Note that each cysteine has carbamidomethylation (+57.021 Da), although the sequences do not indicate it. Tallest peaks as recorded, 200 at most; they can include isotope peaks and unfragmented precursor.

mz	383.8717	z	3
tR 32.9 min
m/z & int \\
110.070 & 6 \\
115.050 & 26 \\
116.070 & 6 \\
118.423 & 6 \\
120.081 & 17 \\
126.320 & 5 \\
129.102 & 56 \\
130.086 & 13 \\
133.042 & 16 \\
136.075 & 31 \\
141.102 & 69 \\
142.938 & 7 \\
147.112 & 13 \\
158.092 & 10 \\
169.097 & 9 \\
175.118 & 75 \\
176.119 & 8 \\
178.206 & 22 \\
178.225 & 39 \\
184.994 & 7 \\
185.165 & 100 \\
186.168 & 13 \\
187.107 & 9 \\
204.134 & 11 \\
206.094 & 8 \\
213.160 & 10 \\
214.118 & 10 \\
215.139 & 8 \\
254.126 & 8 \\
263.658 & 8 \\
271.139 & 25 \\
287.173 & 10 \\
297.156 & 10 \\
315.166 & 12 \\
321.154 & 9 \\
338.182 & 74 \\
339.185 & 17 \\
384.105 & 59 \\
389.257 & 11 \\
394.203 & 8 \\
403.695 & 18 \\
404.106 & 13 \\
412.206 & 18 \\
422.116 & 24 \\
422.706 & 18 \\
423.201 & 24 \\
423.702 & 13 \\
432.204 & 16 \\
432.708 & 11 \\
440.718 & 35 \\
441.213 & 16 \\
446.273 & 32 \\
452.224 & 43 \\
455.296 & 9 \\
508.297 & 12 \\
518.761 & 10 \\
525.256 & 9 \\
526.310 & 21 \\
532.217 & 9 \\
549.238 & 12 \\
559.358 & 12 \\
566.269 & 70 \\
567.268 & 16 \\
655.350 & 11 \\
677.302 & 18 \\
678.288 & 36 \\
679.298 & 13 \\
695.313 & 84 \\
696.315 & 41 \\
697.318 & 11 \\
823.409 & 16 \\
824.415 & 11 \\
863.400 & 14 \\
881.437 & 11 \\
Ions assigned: 175.118 [y1], 338.182 [y2], 452.224 [y3], 566.269 [y4], 695.313 [y5], 518.761 [y7²⁺], 213.160 [b2], 455.296 [b3], 158.092 [y1-NH3], 321.154 [y2-NH3], 549.238 [y4-NH3], 677.302 [y5-H2O], 678.288 [y5-NH3], 185.165 [a2], 136.075 [imm. Y], 186.168 [a2 13C], 339.185 [y2 13C], 567.268 [y4 13C], 696.315 [y5 13C], 697.318 [y5 13C2]
Best match: LVK[GG]ENNYR (almost certain, 99%)
Modified residues: a diglycine remnant of ubiquitin on K3
Bond coverage: 7 of 7
Protein match: THO complex subunit 3 (THOC3, Q96J01)
Position in protein: 89-96
Stretches of unproven order: none

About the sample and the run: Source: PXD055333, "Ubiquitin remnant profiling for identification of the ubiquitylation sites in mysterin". The specimen is from Homo sapiens. Sample details: strain: HEK293T; material: cells; genotype: mysterin RZ finger mutant (H4509A) overexpression; extract: K-ε-GG ubiquitin remnant peptide enrichment. Protease: trypsin. The mass spectrometer used was Orbitrap Fusion Lumos, with HCD as the fragmentation method.